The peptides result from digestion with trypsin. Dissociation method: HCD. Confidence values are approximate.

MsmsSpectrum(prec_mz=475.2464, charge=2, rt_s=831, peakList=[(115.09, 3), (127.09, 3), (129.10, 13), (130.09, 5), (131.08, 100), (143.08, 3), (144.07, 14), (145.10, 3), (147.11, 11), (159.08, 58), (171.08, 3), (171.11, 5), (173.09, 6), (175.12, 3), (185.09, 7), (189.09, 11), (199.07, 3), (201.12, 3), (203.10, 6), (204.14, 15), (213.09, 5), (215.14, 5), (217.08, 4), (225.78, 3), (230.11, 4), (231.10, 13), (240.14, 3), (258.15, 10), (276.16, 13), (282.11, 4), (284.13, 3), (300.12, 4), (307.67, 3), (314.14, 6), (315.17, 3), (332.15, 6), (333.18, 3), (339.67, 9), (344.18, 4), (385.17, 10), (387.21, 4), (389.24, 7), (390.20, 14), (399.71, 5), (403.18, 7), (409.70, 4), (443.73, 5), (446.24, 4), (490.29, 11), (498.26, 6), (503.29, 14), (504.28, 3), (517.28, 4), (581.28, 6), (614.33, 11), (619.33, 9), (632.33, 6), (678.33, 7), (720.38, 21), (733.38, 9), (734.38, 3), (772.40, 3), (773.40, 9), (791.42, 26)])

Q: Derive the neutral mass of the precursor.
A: With 1.00728 as the proton mass, (m/z − 1.00728) × 2 = 948.478 Da.

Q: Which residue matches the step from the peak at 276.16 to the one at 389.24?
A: Observed 113.08, residue mass 113.08, matched to leucine or isoleucine (L/I).

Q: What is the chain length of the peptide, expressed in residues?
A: A total of 9 residues.

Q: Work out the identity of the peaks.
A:
int. AA-CO 115.09
y1-H2O 129.10
y1-NH3 130.09
a2 131.08
int. AA 143.08
int. AT-CO 145.10
y1 147.11
b2 159.08
int. AT 173.09
int. TE-CO 203.10
int. TE-H2O 213.09
int. TI 215.14
b3 230.11
int. TE 231.10
y2-H2O 258.15
y2 276.16
int. TET-H2O 314.14
int. TET 332.15
int. ETI 344.18
y7-H2O(2+) 387.21
y3 389.24
int. ATET 403.18
y4 490.29
y5 619.33
y6 720.38
y7-H2O 773.40
y7 791.42

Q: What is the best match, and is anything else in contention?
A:
- SAATETIEK - 0.99

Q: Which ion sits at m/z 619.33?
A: That's y5 at m/z 619.33, in other words the last 5 residues (ETIEK), charge 1+.

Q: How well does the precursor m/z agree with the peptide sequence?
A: The deviation from the calculated m/z of 475.2455 is +2.0 ppm.